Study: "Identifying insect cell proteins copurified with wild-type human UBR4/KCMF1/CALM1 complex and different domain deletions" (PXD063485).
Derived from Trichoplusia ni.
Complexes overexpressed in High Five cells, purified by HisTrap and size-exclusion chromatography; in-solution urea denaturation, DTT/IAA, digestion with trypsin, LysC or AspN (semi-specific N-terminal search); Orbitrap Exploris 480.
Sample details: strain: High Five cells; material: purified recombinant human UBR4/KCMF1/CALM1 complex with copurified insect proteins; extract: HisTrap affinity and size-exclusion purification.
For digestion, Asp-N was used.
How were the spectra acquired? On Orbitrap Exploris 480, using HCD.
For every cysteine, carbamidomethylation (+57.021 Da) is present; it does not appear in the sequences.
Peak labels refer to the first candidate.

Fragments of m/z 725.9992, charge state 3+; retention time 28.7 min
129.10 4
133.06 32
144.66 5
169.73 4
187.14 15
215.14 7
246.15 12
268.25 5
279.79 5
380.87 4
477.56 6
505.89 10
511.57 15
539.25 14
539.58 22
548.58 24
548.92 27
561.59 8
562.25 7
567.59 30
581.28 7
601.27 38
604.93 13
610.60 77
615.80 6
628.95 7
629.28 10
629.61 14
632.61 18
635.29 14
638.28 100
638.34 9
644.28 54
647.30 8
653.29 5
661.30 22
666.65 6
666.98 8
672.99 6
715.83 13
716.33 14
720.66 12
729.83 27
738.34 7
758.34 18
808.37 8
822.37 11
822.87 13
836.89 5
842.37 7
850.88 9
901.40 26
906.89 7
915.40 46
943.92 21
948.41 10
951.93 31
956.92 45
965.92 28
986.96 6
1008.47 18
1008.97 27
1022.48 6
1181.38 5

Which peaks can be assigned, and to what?
133.06 y1, 246.15 y2, 581.28 b9++, 661.30 b10++, 729.83 b11++, 758.34 b12++, 822.37 b13++, 850.88 b14++, 915.40 b15++, 965.92 b16++, 1022.48 b17++, 644.28 y6-NH3, 842.37 b14-NH3++, 906.89 b15-NH3++, 956.92 b16-H2O++, 822.87 b13++ isotope

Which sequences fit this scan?
  RQFQSRCPTCHGQGETIN (prob. 0.99)